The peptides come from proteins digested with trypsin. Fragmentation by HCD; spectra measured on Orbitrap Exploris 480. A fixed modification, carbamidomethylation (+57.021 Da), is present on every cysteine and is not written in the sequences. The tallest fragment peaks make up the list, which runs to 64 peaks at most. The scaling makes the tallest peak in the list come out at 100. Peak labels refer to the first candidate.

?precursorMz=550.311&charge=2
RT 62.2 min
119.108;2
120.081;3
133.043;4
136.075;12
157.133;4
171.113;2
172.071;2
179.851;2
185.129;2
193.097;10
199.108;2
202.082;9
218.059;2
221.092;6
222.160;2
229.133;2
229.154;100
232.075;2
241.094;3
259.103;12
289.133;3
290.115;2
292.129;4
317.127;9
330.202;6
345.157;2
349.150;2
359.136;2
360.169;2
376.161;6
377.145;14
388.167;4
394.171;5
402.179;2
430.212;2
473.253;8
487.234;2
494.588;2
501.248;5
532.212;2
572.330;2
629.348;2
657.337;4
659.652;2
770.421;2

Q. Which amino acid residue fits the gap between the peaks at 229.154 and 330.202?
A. Delta = 101.048; match: threonine (T) (residue mass 101.048).

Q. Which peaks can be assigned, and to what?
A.
229.15,y(2)
330.20,y(3)
185.13,b(2)
345.16,b(3)
402.18,b(4)
501.25,b(5)
657.34,b(7)
770.42,b(8)
157.13,a(2)
473.25,a(5)
171.11,internal-GL
199.11,internal-TP
218.06,internal-CG
232.08,internal-AC
317.13,internal-CGV
388.17,internal-ACGV
133.04,imm C(cam)

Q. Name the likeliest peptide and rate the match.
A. LACGVVGLTPL
Reliability: almost certain

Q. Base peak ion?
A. The signal at m/z 229.154 is annotated y(2): the last 2 residues (PL), charge 1+.

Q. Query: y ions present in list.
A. y2 and y3.